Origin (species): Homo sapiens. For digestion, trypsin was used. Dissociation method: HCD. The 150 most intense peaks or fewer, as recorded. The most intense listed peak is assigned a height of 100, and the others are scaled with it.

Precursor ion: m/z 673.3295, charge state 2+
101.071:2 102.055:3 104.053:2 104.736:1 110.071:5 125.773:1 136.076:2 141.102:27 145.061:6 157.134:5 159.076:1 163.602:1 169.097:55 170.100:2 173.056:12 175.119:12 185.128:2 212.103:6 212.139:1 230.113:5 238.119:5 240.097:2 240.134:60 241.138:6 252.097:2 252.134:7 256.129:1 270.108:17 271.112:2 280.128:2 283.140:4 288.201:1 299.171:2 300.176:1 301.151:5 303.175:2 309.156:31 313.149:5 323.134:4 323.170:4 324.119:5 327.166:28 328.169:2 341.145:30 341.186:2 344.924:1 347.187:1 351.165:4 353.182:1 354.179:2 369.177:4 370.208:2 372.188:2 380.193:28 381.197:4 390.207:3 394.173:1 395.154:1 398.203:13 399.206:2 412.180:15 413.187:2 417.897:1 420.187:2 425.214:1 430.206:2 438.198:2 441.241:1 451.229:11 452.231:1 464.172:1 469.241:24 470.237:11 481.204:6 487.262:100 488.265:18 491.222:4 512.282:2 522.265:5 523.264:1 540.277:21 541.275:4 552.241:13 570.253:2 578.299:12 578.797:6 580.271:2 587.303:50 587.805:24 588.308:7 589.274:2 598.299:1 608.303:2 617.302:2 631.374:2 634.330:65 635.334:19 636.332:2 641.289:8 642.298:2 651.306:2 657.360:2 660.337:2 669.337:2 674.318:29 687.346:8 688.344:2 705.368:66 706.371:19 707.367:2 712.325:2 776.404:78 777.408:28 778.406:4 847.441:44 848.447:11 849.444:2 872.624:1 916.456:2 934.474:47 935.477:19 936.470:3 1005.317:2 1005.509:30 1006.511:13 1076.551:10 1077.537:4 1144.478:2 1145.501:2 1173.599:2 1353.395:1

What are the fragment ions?
y1 = 175.119 | y2 = 303.175 | y3 = 390.207 | y4 = 487.262 | y5 = 634.330 | y6 = 705.368 | y7 = 776.404 | y8 = 847.441 | y9 = 934.474 | y10 = 1005.509 | y11 = 1076.551 | y12 = 1173.599 | y12++ = 587.303 | b1 = 173.056 | b2 = 270.108 | b3 = 341.145 | b4 = 412.180 | b6 = 570.253 | b7 = 641.289 | b8 = 712.325 | y4-NH3 = 470.237 | y5-NH3 = 617.302 | y7-NH3++ = 380.193 | y9-H2O = 916.456 | y12-H2O++ = 578.299 | b2-H2O = 252.097 | b3-H2O = 323.134 | b4-H2O = 394.173 | b5-H2O = 481.204 | b6-H2O = 552.241 | a1 = 145.061 | a3 = 313.149 | int. PA-CO = 141.102 | int. AS = 159.076 | int. PA = 169.097 | int. AAS-H2O = 212.103 | int. AAS = 230.113 | int. PAA = 240.134 | int. AASA = 301.151 | int. PAAS = 327.166 | int. PAASA = 398.203 | int. PAASAA = 469.241 | Q immonium = 101.071 | E immonium = 102.055 | int. PA iso1 = 170.100 | int. PAA iso1 = 241.138 | b2 iso1 = 271.112 | int. PAAS iso1 = 328.169 | int. PAASA iso1 = 399.206 | b4 iso1 = 413.187 | y4 iso1 = 488.265 | y12-H2O++ iso1 = 578.797 | y12++ iso1 = 587.805 | y12++ iso2 = 588.308 | y5 iso1 = 635.334 | y5 iso2 = 636.332 | b7 iso1 = 642.298 | y6 iso1 = 706.371 | y7 iso1 = 777.408 | y7 iso2 = 778.406 | y8 iso1 = 848.447 | y8 iso2 = 849.444 | y9 iso1 = 935.477 | y10 iso1 = 1006.511

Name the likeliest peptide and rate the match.
(+43.01)-EPAASAAAFPSQR
Reliability: 99%
Alternatives: none found

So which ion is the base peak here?
For m/z 487.262, the assignment is y4: the last 4 residues (PSQR), charge 1+.

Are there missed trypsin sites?
None were missed.